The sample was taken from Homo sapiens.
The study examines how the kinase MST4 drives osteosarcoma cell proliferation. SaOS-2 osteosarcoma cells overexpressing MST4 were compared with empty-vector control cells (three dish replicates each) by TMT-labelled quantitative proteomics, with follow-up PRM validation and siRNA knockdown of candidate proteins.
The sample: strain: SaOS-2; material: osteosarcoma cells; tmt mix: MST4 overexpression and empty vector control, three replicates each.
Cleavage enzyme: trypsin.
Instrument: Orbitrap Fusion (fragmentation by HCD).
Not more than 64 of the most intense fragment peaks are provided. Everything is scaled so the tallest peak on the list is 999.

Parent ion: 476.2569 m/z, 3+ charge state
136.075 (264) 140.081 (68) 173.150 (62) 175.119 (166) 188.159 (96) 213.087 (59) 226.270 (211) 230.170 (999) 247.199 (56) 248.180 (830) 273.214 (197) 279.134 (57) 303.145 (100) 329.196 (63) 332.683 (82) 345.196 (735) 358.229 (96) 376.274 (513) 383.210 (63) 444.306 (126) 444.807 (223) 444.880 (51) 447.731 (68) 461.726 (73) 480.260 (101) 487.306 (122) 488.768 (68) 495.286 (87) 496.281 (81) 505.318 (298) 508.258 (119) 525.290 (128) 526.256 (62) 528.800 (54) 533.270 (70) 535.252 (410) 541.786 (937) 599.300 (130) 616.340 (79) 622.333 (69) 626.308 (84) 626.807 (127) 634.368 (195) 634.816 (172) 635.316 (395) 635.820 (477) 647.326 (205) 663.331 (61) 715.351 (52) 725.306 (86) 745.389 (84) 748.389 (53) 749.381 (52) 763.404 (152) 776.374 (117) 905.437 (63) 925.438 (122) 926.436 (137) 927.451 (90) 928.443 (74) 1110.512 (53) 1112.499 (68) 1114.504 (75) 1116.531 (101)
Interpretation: [TMT6plex]-DYREEEK[TMT6plex]
Assignment confidence: near certain
Also possible: none close
Modifications: a TMT 6/10/11-plex tag on the N-terminus and a TMT 6/10/11-plex tag on K7; Chemical formula: C56[13C]8H101N13[15N]2O21; Calculated mass: 1425.7506 Da; Precursor mass error: -1.2 ppm; Cleavages seen: 6 of 6; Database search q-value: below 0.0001; Protein: Cytochrome b5 reductase 4 (CYB5R4, Q7L1T6); Location: 138-144; Species: Homo sapiens; Stretches of unproven order: none
Fragment ions:
* 136.075 = imm Y
* 230.170 = cleaved tag
* 332.683 = b3++
* 345.196 = b1+
* 376.274 = y1+
* 461.726 = b5++
* 480.260 = a2+
* 487.306 = y2-H2O+
* 505.318 = y2+
* 508.258 = b2+
* 526.256 = b6++
* 533.270 = y6-NH3++
* 541.786 = y6++
* 616.340 = y3-H2O+
* 634.368 = y3+
* 647.326 = b3-NH3+
* 745.389 = y4-H2O+
* 763.404 = y4+
* 776.374 = b4-NH3+